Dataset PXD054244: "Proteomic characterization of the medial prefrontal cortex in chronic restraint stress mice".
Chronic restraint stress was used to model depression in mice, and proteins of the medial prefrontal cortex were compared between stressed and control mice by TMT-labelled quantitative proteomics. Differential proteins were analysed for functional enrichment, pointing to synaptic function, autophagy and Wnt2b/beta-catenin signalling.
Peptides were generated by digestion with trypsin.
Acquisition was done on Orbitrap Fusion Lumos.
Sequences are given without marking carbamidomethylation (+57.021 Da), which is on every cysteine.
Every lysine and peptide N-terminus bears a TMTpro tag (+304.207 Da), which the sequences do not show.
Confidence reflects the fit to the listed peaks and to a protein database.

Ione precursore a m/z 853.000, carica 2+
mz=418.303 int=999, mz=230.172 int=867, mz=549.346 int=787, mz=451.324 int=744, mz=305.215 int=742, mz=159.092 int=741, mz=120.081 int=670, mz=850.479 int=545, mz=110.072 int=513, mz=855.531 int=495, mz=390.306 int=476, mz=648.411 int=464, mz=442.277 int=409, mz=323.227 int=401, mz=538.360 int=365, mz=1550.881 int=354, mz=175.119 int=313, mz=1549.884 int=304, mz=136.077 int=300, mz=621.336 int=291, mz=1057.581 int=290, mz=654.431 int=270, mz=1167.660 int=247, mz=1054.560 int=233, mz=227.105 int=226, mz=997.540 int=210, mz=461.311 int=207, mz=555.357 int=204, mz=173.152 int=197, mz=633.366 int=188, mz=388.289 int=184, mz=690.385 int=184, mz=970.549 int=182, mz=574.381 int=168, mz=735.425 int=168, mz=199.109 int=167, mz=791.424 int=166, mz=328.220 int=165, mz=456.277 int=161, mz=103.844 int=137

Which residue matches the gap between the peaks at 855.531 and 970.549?
Subtraction gives 115.018, which matches the residue mass of aspartate (D) (115.027).

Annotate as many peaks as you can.
451.324 [y1 +K]; 538.360 [y2 +S]; 855.531 [y5 +FGL]; 970.549 [y6 +D]; 1057.581 [y7 +S]; 418.303 [b1 +I]; 549.346 [b2 +M]; 648.411 [b3 +V]; 735.425 [b4 +S]; 850.479 [b5 +D]; 997.540 [b6 +F]; 1054.560 [b7 +G]; 1167.660 [b8 +L]; 390.306 [a1]; 120.081 [immonium F]; 305.215 [tag ion]

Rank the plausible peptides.
IMVSDFGLSK
ID confidence: very strong, 99%

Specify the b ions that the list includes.
b1, b2, b3, b4, b5, b6, b7 and b8.